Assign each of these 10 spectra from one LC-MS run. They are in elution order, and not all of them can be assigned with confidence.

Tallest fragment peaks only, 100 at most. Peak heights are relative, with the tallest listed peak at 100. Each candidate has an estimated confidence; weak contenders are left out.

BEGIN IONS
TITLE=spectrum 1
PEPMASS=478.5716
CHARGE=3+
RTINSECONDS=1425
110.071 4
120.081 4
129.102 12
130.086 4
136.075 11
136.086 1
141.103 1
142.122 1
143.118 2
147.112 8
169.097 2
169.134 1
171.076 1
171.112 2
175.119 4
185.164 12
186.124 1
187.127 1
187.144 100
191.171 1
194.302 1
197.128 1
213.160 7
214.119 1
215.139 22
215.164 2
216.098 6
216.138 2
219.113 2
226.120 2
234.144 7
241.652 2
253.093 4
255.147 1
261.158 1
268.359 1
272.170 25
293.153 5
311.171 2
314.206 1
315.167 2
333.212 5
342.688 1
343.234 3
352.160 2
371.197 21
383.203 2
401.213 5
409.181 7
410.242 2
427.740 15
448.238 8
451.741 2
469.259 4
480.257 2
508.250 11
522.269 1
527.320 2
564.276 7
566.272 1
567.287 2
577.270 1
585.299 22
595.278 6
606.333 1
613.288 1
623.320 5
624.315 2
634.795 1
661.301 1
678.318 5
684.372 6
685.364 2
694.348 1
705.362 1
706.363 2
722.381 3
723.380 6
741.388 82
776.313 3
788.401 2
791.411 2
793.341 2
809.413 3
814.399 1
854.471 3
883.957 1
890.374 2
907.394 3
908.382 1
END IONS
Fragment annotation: imm Y 136.075, y(1)+ 175.119, a(2)+ 185.164, b(2)+ 213.160, y(2)-NH3+ 255.147, y(2)+ 272.170, b(3)+ 314.206, y(3)-H2O+ 383.203, y(3)+ 401.213, b(4)-H2O+ 410.242, b(5)+ 527.320, y(4)+ 564.276, y(5)-NH3+ 661.301, y(5)+ 678.318, y(6)-NH3+ 776.313, y(6)+ 793.341, y(7)-NH3+ 890.374, y(7)+ 907.394
Candidate: VITNVNDNYEPR
Estimated confidence: 99%
Elemental formula: C61H96N18O22
Precursor mass error: -1.2 ppm
Matched intensity: 17%

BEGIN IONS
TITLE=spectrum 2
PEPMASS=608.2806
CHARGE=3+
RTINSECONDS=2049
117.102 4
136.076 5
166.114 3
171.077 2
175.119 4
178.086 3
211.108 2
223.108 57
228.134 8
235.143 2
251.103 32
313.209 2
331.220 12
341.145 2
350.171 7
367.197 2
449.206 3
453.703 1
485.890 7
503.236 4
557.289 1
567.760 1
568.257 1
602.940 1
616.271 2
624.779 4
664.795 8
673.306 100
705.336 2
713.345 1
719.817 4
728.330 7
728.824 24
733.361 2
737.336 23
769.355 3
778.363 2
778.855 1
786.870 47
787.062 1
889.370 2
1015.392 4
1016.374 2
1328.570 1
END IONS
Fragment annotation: imm Y 136.076, y(2)++ 166.114, y(1)+ 175.119, a(2)+ 223.108, internal VQ 228.134, b(2)+ 251.103, y(2)-H2O+ 313.209, y(2)+ 331.220, internal PNE 341.145, b(3)+ 350.171, y(6)++ 453.703, y(7)++ 503.236, y(8)++ 567.760, y(8)++ 13C 568.257, y(9)-NH3++ 616.271, y(9)++ 624.779, y(10)-NH3++ 664.795, y(10)++ 673.306, y(11)-H2O++ 728.330, y(11)-NH3++ 728.824, y(11)++ 737.336, y(12)-NH3++ 778.363, y(12)++ 786.870, y(6)-NH3+ 889.370, y(10)-NH3+ 1328.570
Candidate: SYVQPNEVC[Carbamidomethyl]NWDRR
Estimated confidence: 99%
Elemental formula: C77H115N25O25S
Precursor mass error: -0.9 ppm
Matched intensity: 88%

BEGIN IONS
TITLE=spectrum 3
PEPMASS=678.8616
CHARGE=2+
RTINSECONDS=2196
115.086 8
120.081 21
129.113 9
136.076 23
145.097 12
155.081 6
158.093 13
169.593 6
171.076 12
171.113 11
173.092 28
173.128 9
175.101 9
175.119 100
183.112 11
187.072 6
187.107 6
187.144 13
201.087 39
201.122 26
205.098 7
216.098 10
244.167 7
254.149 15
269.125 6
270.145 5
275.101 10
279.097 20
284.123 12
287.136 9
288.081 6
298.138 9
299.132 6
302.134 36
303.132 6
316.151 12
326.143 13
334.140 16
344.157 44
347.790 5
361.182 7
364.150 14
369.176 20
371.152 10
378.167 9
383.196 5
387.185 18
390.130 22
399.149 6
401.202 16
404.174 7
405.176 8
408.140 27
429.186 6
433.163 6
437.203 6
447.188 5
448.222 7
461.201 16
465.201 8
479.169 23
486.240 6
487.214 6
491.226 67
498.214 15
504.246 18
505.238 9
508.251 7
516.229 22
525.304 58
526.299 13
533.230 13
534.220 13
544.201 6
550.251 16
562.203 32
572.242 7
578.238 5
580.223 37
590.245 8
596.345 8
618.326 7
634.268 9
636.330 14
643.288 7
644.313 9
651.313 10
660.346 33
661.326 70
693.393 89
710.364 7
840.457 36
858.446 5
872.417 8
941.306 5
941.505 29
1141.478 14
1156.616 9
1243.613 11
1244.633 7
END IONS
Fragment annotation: imm F 120.081, a(2)+ 173.128, b(2)-H2O+ 183.112, b(2)+ 201.122, y(2)+ 244.167, b(3)-H2O+ 270.145, y(5)+ 525.304, y(6)+ 596.345, y(7)+ 693.393, y(8)+ 840.457, y(9)+ 941.505, y(11)+ 1156.616, y(12)+ 1243.613
Candidate: ISSQTFPAPPSPK
Estimated confidence: 99%
Elemental formula: C62H97N15O19
Precursor mass error: +0.1 ppm
Matched intensity: 20%

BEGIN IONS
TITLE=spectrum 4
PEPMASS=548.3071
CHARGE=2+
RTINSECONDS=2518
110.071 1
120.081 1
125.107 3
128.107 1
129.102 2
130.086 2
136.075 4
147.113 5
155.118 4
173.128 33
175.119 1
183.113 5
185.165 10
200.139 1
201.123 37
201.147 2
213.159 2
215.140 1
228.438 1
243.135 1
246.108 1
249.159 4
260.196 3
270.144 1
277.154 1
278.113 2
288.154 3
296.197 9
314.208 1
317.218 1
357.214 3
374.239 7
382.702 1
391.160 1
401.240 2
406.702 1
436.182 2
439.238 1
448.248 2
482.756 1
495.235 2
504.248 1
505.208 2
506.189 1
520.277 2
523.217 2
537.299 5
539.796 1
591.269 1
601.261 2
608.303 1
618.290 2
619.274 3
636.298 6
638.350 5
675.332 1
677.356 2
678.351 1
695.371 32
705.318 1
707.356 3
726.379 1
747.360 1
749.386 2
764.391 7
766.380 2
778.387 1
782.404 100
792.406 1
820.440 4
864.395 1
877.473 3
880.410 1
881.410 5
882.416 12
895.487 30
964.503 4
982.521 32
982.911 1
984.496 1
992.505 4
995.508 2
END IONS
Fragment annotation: y(1)-H2O+ 129.102, y(1)-NH3+ 130.086, imm Y 136.075, y(1)+ 147.113, a(2)+ 173.128, b(2)-H2O+ 183.113, b(2)+ 201.123, internal SGT 246.108, y(2)+ 260.196, internal SIS-H2O 270.144, internal YN 278.113, internal SIS 288.154, b(3)-H2O+ 296.197, b(3)+ 314.208, y(3)-NH3+ 357.214, y(3)+ 374.239, y(7)-H2O++ 382.702, b(4)+ 401.240, internal GTYN 436.182, y(8)-H2O++ 439.238, y(8)++ 448.248, y(9)-H2O++ 482.756, y(4)-NH3+ 520.277, y(4)+ 537.299, precursor-NH3++ 539.796, y(5)+ 638.350, y(6)-H2O+ 677.356, y(6)-NH3+ 678.351, y(6)+ 695.371, y(7)-H2O+ 764.391, y(7)+ 782.404, y(8)-H2O+ 877.473, y(8)+ 895.487, y(9)-H2O+ 964.503, y(9)+ 982.521
Candidate: LSISGTYNLK
Estimated confidence: 99%
Elemental formula: C49H82N12O16
Precursor mass error: +2.3 ppm
Matched intensity: 76%

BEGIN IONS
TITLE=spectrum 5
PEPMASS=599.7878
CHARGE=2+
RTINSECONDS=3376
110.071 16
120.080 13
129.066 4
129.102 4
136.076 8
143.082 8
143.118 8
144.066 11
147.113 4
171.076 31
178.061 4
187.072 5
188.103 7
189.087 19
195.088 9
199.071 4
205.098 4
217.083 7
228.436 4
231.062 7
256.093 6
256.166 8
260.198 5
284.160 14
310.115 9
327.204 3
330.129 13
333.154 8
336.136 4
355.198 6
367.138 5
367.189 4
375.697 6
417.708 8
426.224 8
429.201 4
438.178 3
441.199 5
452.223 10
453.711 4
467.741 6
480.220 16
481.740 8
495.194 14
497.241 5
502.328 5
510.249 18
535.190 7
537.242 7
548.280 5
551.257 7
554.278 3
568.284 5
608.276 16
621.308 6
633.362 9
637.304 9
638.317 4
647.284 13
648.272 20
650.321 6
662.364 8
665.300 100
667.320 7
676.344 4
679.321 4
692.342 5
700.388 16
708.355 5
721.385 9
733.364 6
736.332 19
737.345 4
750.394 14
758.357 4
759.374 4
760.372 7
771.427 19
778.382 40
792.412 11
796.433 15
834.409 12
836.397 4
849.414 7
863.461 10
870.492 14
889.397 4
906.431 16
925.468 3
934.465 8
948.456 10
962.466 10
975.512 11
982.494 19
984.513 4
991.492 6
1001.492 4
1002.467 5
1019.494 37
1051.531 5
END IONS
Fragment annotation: y(1)-H2O+ 129.102, imm Y 136.076, y(1)+ 147.113, a(2)+ 189.087, b(2)-H2O+ 199.071, b(2)+ 217.083, b(3)-H2O+ 256.093, y(2)+ 260.198, y(4)+ 502.328, y(5)+ 633.362, y(6)+ 796.433, y(7)+ 925.468, y(8)+ 982.494
Candidate: DTGEYMLELK
Estimated confidence: 90%
Elemental formula: C52H83N11O19S
Precursor mass error: +1.9 ppm
Matched intensity: 11%
Likely interfering peptide: DDVVAPDLDLK [z=2] - b(2)+ 231.062, b(3)+ 330.129, b(4)+ 429.201, y(6)+ 700.388, y(7)+ 771.427, y(8)+ 870.492

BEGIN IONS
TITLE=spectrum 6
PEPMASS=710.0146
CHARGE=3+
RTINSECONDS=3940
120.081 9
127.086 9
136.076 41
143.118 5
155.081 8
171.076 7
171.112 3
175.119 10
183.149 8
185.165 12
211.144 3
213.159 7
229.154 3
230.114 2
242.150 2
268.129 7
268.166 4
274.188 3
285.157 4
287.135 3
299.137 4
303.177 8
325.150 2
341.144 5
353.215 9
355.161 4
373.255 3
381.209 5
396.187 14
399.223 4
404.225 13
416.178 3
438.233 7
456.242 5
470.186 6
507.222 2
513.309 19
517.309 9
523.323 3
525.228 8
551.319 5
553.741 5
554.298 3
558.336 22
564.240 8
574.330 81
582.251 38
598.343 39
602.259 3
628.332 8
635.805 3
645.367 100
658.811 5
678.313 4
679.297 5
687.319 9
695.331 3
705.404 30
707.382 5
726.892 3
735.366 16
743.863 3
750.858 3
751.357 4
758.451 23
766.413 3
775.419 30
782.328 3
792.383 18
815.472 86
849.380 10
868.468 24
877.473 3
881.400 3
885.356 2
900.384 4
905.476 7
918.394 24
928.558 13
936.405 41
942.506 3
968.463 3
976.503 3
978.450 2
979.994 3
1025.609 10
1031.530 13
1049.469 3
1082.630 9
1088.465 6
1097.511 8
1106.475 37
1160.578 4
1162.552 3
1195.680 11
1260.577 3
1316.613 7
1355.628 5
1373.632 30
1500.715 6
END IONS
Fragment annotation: imm F 120.081, imm Y 136.076, y(1)+ 175.119, a(2)+ 185.165, b(2)+ 213.159, y(2)+ 274.188, y(3)+ 373.255, y(5)+ 558.336, b(7)+ 628.332, y(6)+ 705.404, y(12)++ 750.858, y(12)++ 13C 751.357, y(7)+ 868.468, b(10)+ 968.463, y(8)+ 1031.530, b(11)+ 1097.511, y(9)+ 1160.578, b(12)+ 1260.577, y(12)+ 1500.715
Candidate: IVSGAAEPDQEYYFGQVVR
Estimated confidence: 99%
Elemental formula: C96H142N24O31
Precursor mass error: -2.5 ppm
Matched intensity: 18%

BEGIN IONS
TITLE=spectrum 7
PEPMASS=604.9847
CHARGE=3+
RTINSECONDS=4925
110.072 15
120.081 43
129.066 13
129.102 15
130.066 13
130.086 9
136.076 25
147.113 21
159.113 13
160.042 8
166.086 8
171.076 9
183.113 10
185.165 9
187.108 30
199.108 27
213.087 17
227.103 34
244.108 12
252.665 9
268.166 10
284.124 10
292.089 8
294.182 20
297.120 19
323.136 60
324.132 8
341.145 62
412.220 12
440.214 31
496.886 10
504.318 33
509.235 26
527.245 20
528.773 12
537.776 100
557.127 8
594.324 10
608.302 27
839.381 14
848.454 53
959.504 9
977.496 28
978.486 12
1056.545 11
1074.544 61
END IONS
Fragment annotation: imm F 120.081, y(1)-H2O+ 129.102, y(1)-NH3+ 130.086, y(1)+ 147.113, internal VS-CO 159.113, internal VS 187.108, internal TP 199.108, b(2)+ 213.087, internal PE 227.103, y(4)++ 252.665, internal PEG 284.124, y(2)+ 294.182, b(3)-H2O+ 323.136, b(3)+ 341.145, a(4)+ 412.220, b(4)+ 440.214, y(4)+ 504.318, b(5)-H2O+ 509.235, b(5)+ 527.245, y(10)-H2O++ 528.773, y(10)++ 537.776, y(11)++ 594.324, b(6)-H2O+ 608.302, y(8)+ 848.454, y(9)+ 977.496, y(10)-H2O+ 1056.545, y(10)+ 1074.544
Candidate: [Gln->pyro-Glu]-QTQVSVLPEGGETPLFK
Estimated confidence: 99%
Elemental formula: C82H129N19O27
Precursor mass error: +1.0 ppm
Matched intensity: 78%

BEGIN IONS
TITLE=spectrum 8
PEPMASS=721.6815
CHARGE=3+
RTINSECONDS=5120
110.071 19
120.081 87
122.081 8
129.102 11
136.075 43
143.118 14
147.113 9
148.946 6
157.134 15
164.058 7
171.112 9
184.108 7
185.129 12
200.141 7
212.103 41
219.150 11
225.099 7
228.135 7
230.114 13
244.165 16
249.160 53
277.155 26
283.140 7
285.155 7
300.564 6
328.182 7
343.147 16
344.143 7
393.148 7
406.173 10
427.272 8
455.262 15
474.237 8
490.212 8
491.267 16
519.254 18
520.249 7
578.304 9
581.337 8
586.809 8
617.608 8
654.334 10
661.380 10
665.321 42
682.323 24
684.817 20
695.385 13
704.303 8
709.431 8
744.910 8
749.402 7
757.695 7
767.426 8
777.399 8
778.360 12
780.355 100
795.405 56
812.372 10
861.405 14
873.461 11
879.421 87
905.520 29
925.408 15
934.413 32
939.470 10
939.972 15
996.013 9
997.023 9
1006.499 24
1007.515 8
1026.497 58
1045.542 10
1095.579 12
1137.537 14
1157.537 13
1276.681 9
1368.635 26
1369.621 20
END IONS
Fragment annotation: imm F 120.081, y(1)-H2O+ 129.102, imm Y 136.075, y(1)+ 147.113, internal AL-CO 157.134, internal PN-CO 184.108, internal AL 185.129, internal NI-CO 200.141, internal PN 212.103, internal NI 228.135, a(2)+ 249.160, b(2)+ 277.155, internal PNM 343.147, internal FGSN 406.173, y(4)-NH3+ 474.237, internal PNMF 490.212, y(4)+ 491.267, y(5)+ 578.304, y(6)+ 665.321, b(6)+ 682.323, y(12)++ 684.817, internal PNMFVD 704.303, b(7)-H2O+ 777.399, y(7)+ 780.355, b(7)+ 795.405, y(8)-H2O+ 861.405, y(8)+ 879.421, b(9)+ 1006.499, y(9)+ 1026.497, b(10)+ 1137.537, y(10)+ 1157.537, y(12)+ 1368.635
Candidate: IYFGSNIPNMFVDSSC[Carbamidomethyl]ALK
Estimated confidence: 99%
Elemental formula: C97H147N23O29S2
Precursor mass error: +2.3 ppm
Matched intensity: 64%

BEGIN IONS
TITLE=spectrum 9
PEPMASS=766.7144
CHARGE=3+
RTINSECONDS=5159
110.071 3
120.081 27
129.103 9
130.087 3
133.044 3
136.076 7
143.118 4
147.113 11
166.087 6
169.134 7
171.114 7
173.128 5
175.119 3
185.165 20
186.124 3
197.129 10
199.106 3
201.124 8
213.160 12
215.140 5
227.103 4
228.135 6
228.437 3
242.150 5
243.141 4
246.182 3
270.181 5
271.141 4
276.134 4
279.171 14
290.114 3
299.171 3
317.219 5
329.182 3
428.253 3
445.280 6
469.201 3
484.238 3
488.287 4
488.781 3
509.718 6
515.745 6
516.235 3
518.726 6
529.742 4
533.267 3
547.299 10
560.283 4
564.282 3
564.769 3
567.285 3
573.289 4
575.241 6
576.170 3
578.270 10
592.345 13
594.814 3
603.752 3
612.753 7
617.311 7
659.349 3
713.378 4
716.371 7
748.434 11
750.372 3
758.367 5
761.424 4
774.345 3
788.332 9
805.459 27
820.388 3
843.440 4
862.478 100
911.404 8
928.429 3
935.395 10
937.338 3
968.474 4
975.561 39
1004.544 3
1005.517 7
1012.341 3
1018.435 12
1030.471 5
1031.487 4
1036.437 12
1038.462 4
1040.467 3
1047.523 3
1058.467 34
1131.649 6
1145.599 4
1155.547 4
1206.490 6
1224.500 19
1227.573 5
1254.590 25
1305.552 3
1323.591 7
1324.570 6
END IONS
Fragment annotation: imm F 120.081, y(1)-H2O+ 129.103, y(1)-NH3+ 130.087, imm C(cam) 133.044, internal IG-CO 143.118, y(1)+ 147.113, internal IG 171.114, a(2)+ 185.165, b(2)+ 213.160, internal IGG 228.135, y(2)+ 246.182, internal GVI 270.181, internal GGGV 271.141, internal FQ 276.134, internal QAV 299.171, y(3)+ 317.219, y(4)-NH3+ 428.253, y(4)+ 445.280, y(10)++ 488.287, y(5)+ 592.345, y(7)+ 748.434, b(8)+ 788.332, y(8)+ 805.459, y(9)+ 862.478, b(9)+ 935.395, y(10)+ 975.561, b(10)-H2O+ 1018.435, b(10)+ 1036.437, y(12)+ 1131.649, b(12)-H2O+ 1206.490, b(12)+ 1224.500, b(13)-H2O+ 1305.552, b(13)+ 1323.591
Candidate: IVDDC[Carbamidomethyl]GGAFTMGVIGGGVFQAVK
Estimated confidence: 99%
Elemental formula: C101H160N26O31S2
Precursor mass error: +1.3 ppm
Matched intensity: 54%

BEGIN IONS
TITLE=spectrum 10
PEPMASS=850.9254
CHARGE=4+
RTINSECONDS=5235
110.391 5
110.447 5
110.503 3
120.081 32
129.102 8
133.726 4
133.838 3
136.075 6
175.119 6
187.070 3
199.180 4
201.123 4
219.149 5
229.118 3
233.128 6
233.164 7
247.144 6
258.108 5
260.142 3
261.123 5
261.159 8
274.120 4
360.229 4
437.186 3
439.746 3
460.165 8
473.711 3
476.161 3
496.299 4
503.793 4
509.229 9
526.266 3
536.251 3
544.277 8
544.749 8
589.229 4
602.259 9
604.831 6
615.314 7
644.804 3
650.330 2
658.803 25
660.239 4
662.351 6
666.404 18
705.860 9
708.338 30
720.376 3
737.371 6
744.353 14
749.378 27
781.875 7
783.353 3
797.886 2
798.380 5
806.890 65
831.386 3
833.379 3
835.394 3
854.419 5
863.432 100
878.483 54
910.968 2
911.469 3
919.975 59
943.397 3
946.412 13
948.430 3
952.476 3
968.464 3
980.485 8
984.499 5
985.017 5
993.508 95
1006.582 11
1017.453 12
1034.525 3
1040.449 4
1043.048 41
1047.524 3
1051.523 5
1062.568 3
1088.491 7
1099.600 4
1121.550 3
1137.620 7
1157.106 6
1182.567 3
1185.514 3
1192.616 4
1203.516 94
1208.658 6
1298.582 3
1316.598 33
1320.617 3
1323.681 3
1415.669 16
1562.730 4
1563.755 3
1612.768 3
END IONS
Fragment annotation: imm F 120.081, imm Y 136.075, y(1)+ 175.119, internal DA 187.070, internal DI-CO 201.123, internal VF-CO 219.149, internal DI 229.118, a(2)+ 233.128, internal FL-CO 233.164, internal VF 247.144, internal DAA 258.108, internal MK 260.142, b(2)+ 261.123, internal FL 261.159, internal IVF 360.229, y(8)++ 439.746, y(4)+ 496.299, y(9)++ 503.793, b(5)-H2O+ 526.266, b(5)+ 544.277, y(11)++ 604.831, b(6)+ 615.314, y(12)++ 662.351, y(6)+ 666.404, y(13)++ 705.860, b(7)+ 744.353, y(14)++ 749.378, y(15)-H2O++ 797.886, y(15)-NH3++ 798.380, y(15)++ 806.890, b(8)+ 831.386, y(16)-H2O++ 854.419, y(16)++ 863.432, y(8)+ 878.483, y(17)-H2O++ 910.968, y(17)-NH3++ 911.469, y(17)++ 919.975, b(9)+ 946.412, y(18)-H2O++ 984.499, y(18)++ 993.508, y(9)+ 1006.582, b(10)+ 1017.453, y(19)-NH3++ 1034.525, y(19)++ 1043.048, y(30)+++ 1047.524, b(11)+ 1088.491, y(10)+ 1137.620, y(21)++ 1157.106, b(12)-H2O+ 1185.514, y(22)++ 1192.616, b(12)+ 1203.516, y(11)+ 1208.658, b(13)-H2O+ 1298.582, b(13)+ 1316.598, y(12)+ 1323.681, b(14)+ 1415.669, b(15)+ 1562.730, y(15)+ 1612.768
Candidate: PYPSVAESDAADIVFLIDSSDAMKPDGIAHIR
Estimated confidence: 75%
Likely interfering peptide: LC[Carbamidomethyl]YVALDFEQEMATAASSSSLEK [z=3] - b(2)+ 274.120, b(3)+ 437.186, b(4)+ 536.251, b(6)+ 720.376, y(7)+ 737.371, y(10)+ 980.485, y(11)+ 1051.523, y(12)+ 1182.567

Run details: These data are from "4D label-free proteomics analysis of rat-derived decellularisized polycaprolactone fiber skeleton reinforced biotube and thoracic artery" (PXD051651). Taxonomy: Rattus norvegicus. Sample details: material: decellularized polycaprolactone fiber reinforced biotube. The proteins were cleaved with trypsin. The mass spectrometer used was Orbitrap Fusion, with HCD as the fragmentation method.